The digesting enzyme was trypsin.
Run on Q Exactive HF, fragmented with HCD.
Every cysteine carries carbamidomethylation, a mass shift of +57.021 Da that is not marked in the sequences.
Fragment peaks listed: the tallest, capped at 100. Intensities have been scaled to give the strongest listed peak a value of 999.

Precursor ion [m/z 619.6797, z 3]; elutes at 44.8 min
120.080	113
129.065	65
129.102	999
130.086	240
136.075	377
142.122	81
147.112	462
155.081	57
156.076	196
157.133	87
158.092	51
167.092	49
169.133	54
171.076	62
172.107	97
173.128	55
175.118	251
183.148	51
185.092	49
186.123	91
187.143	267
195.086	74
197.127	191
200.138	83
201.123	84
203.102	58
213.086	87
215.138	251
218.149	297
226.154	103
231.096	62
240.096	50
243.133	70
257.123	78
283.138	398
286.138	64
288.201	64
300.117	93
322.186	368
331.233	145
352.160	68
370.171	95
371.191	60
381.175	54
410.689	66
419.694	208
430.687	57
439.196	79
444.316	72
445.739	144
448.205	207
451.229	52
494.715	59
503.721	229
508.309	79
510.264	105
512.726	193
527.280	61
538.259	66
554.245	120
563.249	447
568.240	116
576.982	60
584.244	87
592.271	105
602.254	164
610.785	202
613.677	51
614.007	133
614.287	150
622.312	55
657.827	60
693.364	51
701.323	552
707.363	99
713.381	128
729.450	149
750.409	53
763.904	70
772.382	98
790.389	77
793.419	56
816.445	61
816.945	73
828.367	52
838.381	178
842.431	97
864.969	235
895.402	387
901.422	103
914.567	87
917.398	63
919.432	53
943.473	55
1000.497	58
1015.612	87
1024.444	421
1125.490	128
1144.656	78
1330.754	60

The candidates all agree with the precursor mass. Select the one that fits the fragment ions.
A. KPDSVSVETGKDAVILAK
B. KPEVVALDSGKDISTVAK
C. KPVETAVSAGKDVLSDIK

Answer: A (KPDSVSVETGKDAVILAK).

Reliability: near certain, 99%
Assigned peaks: 129.102 is y1-H2O; 147.112 is y1; 218.149 is y2; 130.086 is y1-NH3; 864.969 is y17^2; 729.450 is y7; 331.233 is y3; 614.007 is precursor-NH3^3; 713.381 is b7; 226.154 is b2; 707.363 is b14^2; 842.431 is b8; 300.117 is internal-PDS; 1015.612 is y10; 914.567 is y9; 201.123 is y2-NH3; 200.138 is y2-H2O; 508.309 is y10^2; 1144.656 is y11; 816.945 is y16^2 13C; 444.316 is y4; 763.904 is b15^2; 286.138 is internal-DAV; 816.445 is y16^2; 527.280 is b5; 657.827 is b13^2; 576.982 is y17^3; 1330.754 is y13; 1000.497 is b10; 943.473 is b9; 622.312 is b12^2; 750.409 is y15-NH3^2; 613.677 is precursor-H2O^3